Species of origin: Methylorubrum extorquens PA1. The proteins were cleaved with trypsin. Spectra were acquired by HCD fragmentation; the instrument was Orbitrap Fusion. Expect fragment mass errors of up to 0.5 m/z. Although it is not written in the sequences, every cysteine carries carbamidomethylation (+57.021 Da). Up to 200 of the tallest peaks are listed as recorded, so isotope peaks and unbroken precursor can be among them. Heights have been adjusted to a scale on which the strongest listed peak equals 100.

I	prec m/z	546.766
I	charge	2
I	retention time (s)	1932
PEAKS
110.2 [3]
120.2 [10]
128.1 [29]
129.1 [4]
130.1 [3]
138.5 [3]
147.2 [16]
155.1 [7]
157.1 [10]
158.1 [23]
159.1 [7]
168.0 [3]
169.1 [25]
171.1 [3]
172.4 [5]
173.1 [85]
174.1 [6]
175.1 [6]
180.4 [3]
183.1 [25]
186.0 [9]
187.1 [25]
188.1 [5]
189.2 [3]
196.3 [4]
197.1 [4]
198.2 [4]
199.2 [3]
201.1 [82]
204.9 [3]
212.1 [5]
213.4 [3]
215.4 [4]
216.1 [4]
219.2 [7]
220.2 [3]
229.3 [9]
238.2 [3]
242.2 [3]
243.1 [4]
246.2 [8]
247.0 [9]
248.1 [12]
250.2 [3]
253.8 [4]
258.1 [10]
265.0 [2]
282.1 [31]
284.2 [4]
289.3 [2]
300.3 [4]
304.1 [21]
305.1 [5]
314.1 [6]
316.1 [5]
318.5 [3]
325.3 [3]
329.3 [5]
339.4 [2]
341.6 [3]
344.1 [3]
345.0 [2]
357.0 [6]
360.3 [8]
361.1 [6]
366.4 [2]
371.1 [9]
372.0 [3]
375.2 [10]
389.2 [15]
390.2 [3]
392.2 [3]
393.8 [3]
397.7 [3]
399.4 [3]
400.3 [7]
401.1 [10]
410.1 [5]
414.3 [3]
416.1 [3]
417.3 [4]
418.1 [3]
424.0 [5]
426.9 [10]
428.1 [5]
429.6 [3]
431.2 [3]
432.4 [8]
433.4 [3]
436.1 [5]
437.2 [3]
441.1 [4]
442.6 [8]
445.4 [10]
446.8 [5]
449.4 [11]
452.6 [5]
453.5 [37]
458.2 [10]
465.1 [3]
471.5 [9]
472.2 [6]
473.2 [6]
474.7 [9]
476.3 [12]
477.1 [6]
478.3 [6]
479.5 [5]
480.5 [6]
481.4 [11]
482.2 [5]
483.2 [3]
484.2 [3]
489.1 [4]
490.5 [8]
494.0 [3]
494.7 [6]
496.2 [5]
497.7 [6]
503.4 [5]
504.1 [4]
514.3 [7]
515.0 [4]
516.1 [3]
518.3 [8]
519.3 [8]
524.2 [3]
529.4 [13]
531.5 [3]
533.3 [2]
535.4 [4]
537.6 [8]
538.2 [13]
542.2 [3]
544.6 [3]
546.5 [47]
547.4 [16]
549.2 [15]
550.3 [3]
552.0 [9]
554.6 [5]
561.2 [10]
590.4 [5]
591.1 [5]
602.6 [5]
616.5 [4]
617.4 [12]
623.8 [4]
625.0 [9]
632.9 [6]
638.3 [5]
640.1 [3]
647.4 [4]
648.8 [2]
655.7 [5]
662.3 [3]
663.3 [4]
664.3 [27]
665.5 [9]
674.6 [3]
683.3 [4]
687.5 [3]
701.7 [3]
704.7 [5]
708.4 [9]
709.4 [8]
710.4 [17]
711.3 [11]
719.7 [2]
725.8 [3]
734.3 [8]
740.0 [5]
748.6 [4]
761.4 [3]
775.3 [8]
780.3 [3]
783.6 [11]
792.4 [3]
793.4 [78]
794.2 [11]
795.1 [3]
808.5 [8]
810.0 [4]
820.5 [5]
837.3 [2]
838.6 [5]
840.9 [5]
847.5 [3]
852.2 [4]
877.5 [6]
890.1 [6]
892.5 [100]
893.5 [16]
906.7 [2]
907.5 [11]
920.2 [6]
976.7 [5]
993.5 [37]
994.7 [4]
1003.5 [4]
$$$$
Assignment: VTVEDCIEK - very strong
Molecular formula: C45H77N11O18S; Species: Methylorubrum extorquens; Neutral mass: 1091.517 Da
Explained peaks:
m/z 147.2: y1
m/z 389.2: y3
m/z 549.2: y4
m/z 664.3: y5
m/z 793.4: y6
m/z 892.5: y7
m/z 993.5: y8
m/z 201.1: b2
m/z 300.3: b3
m/z 183.1: b2-H2O
m/z 282.1: b3-H2O
m/z 173.1: a2
m/z 390.2: y3+i
m/z 550.3: y4+i
m/z 665.5: y5+i
m/z 794.2: y6+i
m/z 893.5: y7+i
m/z 994.7: y8+i